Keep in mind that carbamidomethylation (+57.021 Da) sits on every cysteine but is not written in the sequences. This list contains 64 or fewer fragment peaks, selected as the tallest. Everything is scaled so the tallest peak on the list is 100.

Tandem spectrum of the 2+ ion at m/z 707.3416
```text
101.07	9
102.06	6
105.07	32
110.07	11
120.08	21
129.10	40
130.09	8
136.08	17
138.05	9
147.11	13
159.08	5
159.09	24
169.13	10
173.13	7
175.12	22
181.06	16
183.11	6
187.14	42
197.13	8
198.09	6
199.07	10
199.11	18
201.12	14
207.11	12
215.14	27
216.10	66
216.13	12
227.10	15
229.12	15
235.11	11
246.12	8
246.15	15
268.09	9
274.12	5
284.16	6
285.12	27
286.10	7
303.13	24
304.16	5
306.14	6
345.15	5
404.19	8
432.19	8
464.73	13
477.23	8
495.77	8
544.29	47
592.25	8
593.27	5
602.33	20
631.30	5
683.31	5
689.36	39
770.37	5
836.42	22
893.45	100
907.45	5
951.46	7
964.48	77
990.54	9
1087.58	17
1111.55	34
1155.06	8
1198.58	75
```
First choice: SQSFAGFSGLQER (99%)
Modified residues: none | Mass error: +0.1 ppm | Protein: Rho family-interacting cell polarization regulator 2 (Ripor2, Q80U16) | Location: 44-56 | Taxon: Mus musculus | Residues whose order the peaks leave open: S1-Q2, G9-Q11
Matched peaks: 101.07: imm. Q; 102.06: imm. E; 120.08: imm. F; 175.12: y1; 198.09: b2-H2O; 199.07: b2-NH3; 207.11: int(SF-CO); 216.10: b2; 235.11: int(SF); 285.12: b3-H2O; 286.10: b3-NH3; 303.13: b3; 304.16: y2; 306.14: int(SFA); 432.19: b4-H2O; 602.33: y5; 689.36: y6; 836.42: y7; 893.45: y8; 964.48: y9; 1111.55: y10; 1198.58: y11

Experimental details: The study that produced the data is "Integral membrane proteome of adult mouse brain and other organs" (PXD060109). Sample: Mus musculus. Sample conditions: genotype: wild type; material: spleen; extract: integral membrane fraction (carbonate-extracted); time: adult. Digest: trypsin.